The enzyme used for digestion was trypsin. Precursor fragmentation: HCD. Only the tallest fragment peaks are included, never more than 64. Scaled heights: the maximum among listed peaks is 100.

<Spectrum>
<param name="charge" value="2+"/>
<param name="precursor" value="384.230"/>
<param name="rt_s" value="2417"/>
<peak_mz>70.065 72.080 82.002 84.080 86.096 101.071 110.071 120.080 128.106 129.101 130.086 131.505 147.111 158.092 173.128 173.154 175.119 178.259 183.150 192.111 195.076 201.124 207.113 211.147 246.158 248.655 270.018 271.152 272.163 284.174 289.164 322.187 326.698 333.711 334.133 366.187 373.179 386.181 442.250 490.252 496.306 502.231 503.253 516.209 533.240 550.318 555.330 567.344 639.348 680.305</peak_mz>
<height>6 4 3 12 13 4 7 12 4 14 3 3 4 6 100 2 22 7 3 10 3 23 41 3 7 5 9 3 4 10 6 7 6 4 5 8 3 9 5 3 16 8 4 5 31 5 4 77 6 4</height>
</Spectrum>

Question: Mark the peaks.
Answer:
ion	m/z
y1 +R	175.119
y2 +A	246.158
y4 +LH	496.306
y4(2+)	248.655
y5 +A	567.344
y5(2+)	284.174
y6(2+) +V	333.711
b2 +TV	201.124
b3 +A	272.163
y1-17	158.092
y3-17	366.187
y5-17	550.318
a2	173.128
internal ALH	322.187
immonium V	72.080
immonium L/I	86.096
immonium H	110.071

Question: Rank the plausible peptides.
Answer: TVALHAR
How sure: 95%